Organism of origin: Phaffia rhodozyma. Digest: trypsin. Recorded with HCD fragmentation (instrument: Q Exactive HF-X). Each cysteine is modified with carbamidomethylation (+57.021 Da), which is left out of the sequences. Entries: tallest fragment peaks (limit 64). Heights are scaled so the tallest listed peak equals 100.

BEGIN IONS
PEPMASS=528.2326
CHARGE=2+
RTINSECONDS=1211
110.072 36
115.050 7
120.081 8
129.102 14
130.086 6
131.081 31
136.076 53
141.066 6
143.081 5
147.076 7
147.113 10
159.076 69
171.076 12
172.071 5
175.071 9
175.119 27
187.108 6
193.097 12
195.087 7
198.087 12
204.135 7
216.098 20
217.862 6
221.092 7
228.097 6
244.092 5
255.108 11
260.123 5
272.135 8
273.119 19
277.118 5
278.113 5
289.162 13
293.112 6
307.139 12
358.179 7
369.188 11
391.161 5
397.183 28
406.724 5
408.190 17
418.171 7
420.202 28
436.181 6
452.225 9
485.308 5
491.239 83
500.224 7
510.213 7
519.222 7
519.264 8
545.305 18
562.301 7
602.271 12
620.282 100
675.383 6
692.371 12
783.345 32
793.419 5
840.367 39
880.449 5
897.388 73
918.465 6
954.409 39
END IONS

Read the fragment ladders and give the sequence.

The uncharged mass of the precursor at m/z 528.2326 (2+) is 1054.451 Da.

y series, read from the C-terminus, beginning at water plus a proton (19.018):
y1 175.119: +156.101 = R
y2 289.162: +114.043 = N
y3 420.202: +131.040 = M
y4 491.239: +71.037 = A
y5 620.282: +129.043 = E
y6 783.345: +163.063 = Y
y7 840.367: +57.022 = G
y8 897.388: +57.021 = G
y9 954.409: +57.021 = G
From the last y ion to the intact peptide (MH+): 101.05 = T

For the b series, read from the N-terminus and start from a proton (1.007):
b2 159.076: +158.069 = tentatively A + S, or G + T, order unknown
b3 216.098: +57.022 = G
b4 273.119: +57.021 = G
b5 436.181: +163.062 = Y

This spectrum was matched to TGGGYEAMNR, which has a computed mass of 1054.450 Da.

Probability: 99%
Matched peaks: [(115.050, "int(GG)"), (131.081, "a2"), (136.076, "imm. Y"), (141.066, "b2-H2O"), (159.076, "b2"), (172.071, "int(GGG)"), (175.119, "y1"), (193.097, "int(GY-CO)"), (198.087, "b3-H2O"), (216.098, "b3"), (221.092, "int(GY)"), (255.108, "b4-H2O"), (272.135, "y2-NH3"), (273.119, "b4"), (278.113, "int(GGY)"), (289.162, "y2"), (293.112, "int(YE)"), (408.190, "a5"), (418.171, "b5-H2O"), (420.202, "y3"), (436.181, "b5"), (491.239, "y4"), (519.222, "parent-H2O(2+)"), (602.271, "y5-H2O"), (620.282, "y5"), (783.345, "y6"), (840.367, "y7"), (897.388, "y8"), (954.409, "y9")]